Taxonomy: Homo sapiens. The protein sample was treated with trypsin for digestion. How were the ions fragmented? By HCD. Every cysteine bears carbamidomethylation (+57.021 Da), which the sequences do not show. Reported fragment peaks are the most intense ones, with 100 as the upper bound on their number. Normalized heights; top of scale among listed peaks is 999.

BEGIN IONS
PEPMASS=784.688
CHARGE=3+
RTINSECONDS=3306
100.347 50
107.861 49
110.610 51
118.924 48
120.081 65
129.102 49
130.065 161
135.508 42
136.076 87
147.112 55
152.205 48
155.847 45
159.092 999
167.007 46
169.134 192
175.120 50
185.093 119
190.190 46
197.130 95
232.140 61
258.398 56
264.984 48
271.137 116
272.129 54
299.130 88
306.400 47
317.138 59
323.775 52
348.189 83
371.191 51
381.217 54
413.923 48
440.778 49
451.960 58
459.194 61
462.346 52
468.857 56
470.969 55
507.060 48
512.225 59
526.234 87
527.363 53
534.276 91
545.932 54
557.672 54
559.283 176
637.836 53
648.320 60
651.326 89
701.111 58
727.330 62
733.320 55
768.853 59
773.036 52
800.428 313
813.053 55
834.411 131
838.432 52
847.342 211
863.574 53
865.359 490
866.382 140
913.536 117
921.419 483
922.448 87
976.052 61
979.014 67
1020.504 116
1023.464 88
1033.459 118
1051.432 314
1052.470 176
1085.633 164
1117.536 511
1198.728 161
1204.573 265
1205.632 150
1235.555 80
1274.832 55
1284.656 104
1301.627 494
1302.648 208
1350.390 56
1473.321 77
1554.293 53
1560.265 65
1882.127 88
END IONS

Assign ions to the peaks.
147.11 is y1 +K, 348.19 is y3 +NS, 534.28 is y4 +W, 648.32 is y5 +N, 921.42 is y7 +SW, 1020.50 is y8 +V, 1117.54 is y9 +P, 559.28 is y9++, 1204.57 is y10 +S, 1301.63 is y11 +P, 651.33 is y11++, 317.14 is b2 +[Acetyl]-HH, 865.36 is b7, 1051.43 is b8 +W, 129.10 is y1-H2O, 299.13 is b2-H2O, 733.32 is b6-H2O, 847.34 is b7-H2O, 169.13 is internal-PV-CO, 185.09 is internal-PS, 197.13 is internal-PV, 371.19 is internal-SPVS, 120.08 is immonium F, 159.09 is immonium W

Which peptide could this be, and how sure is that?
[Acetyl]-HHEGFTNWPSPVSWNWNSK - 99%

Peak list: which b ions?
b2, b7 and b8.

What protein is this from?
Tissue alpha-L-fucosidase (FUCA1, P04066), residues 138 to 156.